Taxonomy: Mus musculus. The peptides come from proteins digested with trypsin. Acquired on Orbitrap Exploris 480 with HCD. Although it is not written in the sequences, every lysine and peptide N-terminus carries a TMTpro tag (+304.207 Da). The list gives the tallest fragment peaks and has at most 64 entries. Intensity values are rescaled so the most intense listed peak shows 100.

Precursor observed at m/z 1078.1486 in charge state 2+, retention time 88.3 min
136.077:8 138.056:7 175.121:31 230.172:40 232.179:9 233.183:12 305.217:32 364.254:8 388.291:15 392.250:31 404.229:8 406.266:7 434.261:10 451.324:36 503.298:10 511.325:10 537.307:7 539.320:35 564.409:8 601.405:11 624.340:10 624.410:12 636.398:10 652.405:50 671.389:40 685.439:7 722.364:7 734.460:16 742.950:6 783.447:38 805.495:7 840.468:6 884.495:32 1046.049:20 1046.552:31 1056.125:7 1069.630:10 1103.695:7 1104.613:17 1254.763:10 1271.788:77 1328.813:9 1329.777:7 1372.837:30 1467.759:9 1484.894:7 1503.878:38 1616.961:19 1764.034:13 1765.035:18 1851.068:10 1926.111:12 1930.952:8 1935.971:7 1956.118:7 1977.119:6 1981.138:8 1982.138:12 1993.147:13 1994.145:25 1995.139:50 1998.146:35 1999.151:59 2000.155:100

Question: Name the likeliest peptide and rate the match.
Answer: SFLMTPAKPAVTQR, 90%

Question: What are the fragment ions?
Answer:
175.12,y1+
305.22,tag ion
364.25,a1+
392.25,b1+
404.23,y3+
503.30,y4+
511.33,a2+
539.32,b2+
601.41,int PAK
624.41,a3+
636.40,y9++
652.41,b3+
671.39,y6+
742.95,b8++
783.45,b4+
884.50,b5+
1069.63,parent-NH3++
1103.70,y7+
1254.76,y9-NH3+
1271.79,y9+
1372.84,y10+
1484.89,b8+
1503.88,y11+
1616.96,y12+
1764.03,y13+
1765.04,y13+ 13C

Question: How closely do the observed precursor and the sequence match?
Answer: Theoretical m/z 1078.1313; mass error +16.1 ppm.

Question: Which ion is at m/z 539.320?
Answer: Ion: b2+. m/z: 539.320. Corresponds to the first 2 residues (SF), charge 1+.